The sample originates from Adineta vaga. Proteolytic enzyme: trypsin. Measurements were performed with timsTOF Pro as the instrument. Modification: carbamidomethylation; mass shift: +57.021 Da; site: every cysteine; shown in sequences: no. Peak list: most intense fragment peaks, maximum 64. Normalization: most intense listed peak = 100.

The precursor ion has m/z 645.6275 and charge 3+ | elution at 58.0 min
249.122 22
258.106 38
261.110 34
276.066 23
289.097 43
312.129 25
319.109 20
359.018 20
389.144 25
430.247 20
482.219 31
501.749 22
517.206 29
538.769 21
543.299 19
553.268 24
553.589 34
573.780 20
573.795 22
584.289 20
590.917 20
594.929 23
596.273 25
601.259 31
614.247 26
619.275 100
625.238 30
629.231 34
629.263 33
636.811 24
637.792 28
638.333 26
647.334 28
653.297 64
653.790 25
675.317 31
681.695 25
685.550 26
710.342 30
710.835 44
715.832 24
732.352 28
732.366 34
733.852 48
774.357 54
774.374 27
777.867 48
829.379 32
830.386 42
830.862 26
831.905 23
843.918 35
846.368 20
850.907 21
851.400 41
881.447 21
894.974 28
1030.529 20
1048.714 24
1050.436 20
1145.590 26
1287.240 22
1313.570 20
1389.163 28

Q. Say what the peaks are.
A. [(482.219, "y(3)"), (619.275, "y(4)"), (732.366, "y(5)"), (1030.529, "y(8)"), (653.297, "y(10)^2+"), (774.357, "y(12)^2+"), (517.206, "b(4)"), (829.379, "y(6)-NH3")]

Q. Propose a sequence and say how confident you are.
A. VCQELCDALNIHCFR
Certainty: 0.99
Alternative assignments: none close

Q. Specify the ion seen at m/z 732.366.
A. The signal at m/z 732.366 corresponds to y(5), namely the last 5 residues (IHCFR), charge 1+.

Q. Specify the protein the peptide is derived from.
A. diacylglycerol cholinephosphotransferase (IZO911_LOCUS5361, A0A813QSY8, Adineta steineri), residues 1193 to 1207 (other genes whose proteins hold it: 8).

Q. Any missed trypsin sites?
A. No site was missed.

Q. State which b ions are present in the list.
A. b4.